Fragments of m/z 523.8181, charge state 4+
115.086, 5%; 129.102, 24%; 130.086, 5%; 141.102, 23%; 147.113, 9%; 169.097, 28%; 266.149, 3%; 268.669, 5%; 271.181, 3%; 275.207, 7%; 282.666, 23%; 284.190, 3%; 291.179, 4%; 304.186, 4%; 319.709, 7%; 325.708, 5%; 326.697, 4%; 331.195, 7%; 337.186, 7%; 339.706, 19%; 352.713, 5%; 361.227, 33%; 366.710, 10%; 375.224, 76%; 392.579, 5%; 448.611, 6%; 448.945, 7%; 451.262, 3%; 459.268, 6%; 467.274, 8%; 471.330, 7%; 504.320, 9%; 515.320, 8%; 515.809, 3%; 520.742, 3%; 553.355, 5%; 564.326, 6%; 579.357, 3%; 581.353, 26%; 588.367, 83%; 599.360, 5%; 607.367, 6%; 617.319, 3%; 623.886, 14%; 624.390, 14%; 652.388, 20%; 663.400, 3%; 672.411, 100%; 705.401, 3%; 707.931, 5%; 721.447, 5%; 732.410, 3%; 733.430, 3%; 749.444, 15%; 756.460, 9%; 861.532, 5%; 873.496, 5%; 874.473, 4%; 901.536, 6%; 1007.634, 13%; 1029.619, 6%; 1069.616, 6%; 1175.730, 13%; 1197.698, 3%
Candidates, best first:
  KRAPQPAPAPAPSRPVPVKK - 90%
Calculated mass: 2091.2429 Da | Share of listed intensity explained: 78% | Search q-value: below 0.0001 | Organism: Akkermansia muciniphila | Precursor neutral mass: 2091.243 Da
Fragment assignments: 147.11 [y1], 275.21 [y2], 471.33 [y4], 1007.63 [y9], 504.32 [y9++], 1175.73 [y11], 588.37 [y11++], 392.58 [y11+++], 623.89 [y12++], 672.41 [y13++], 448.61 [y13+++], 707.93 [y14++], 756.46 [y15++], 581.35 [b5], 291.18 [b5++], 339.71 [b6++], 749.44 [b7], 375.22 [b7++], 459.27 [b9++], 129.10 [y1-H2O], 130.09 [y1-NH3], 579.36 [y11-H2O++], 663.40 [y13-H2O++], 564.33 [b5-NH3], 282.67 [b5-NH3++], 331.20 [b6-NH3++], 732.41 [b7-NH3], 366.71 [b7-NH3++], 553.36 [a5], 721.45 [a7], 141.10 [int(AP-CO)], 169.10 [int(AP)], 266.15 [int(PAP)], 337.19 [int(PAPA)], 448.95 [y13+++ 13C], 624.39 [y12++ 13C]

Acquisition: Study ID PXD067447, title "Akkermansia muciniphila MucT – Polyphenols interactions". The analysed material came from Akkermansia muciniphila ATCC BAA-835. Sample details: strain: MucT (ATCC BAA-835); material: cells; medium: basal medium; treatment: vehicle control; time: 12 h. Peptides were generated by digestion with trypsin. Precursors were fragmented using HCD; instrument: Orbitrap Exploris 480.